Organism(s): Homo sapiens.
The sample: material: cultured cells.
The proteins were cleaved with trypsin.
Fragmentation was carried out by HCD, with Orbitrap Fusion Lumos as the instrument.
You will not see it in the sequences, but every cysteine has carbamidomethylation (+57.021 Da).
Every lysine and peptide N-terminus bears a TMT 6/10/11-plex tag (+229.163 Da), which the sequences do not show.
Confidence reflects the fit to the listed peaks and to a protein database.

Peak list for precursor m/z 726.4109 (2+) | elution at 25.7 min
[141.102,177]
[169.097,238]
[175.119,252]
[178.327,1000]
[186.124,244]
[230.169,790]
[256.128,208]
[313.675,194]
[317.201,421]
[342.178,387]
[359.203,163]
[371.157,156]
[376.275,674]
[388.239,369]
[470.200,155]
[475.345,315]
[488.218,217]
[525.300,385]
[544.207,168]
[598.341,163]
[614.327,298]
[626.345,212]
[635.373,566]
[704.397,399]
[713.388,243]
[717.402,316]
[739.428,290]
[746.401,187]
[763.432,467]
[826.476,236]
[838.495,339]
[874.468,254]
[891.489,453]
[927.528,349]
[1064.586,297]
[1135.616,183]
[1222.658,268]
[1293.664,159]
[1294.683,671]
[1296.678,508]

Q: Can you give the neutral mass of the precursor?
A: Take the m/z, subtract 1.00728, multiply what remains by 2, and you get 1450.807 Da.

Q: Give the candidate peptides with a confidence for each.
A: SAHTLVGPTPSR
Probability correct: 99%
Lower-ranked matches: n/a

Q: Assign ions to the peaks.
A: 175.119 y1 +R, 359.203 y3 +PS, 614.327 y6 +GPT, 713.388 y7 +V, 826.476 y8 +L, 927.528 y9 +T, 1064.586 y10 +H, 1135.616 y11 +A, 317.201 b1 +S, 388.239 b2 +A, 525.300 b3 +H, 626.345 b4 +T, 739.428 b5 +L, 838.495 b6 +V, 342.178 y3-NH3, 717.402 prec-H2O++, 256.128 int(GPT), 230.169 intact tag

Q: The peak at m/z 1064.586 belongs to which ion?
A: Assignment for m/z 1064.586: y10, i.e. the last 10 residues (HTLVGPTPSR), charge 1+.